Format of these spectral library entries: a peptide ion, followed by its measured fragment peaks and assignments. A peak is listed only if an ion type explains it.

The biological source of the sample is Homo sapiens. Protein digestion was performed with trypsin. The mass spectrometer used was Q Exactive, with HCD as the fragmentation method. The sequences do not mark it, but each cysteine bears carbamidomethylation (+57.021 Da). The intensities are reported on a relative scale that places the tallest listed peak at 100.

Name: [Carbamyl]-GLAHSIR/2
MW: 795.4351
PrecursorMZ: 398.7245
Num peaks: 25
157.133 10 int. LA-CO
158.092 7 y1-NH3
173.128 9 int. SI-CO
175.119 50 y1
181.108 6 int. AH-CO
185.128 3 int. LA
186.123 12 a2
201.123 7 int. SI
209.103 14 int. AH
214.118 50 b2
225.098 3 int. HS
247.645 14 y4-H2O²⁺
256.650 89 y4²⁺
283.163 13 y5-H2O²⁺
285.156 3 b3
288.203 8 y2
292.169 50 y5²⁺
348.710 11 y6²⁺
375.235 74 y3
390.210 25 p-NH3²⁺
422.214 3 b4
494.283 8 y4-H2O
495.267 7 y4-NH3
512.294 100 y4
583.330 100 y5
Confidence: 85%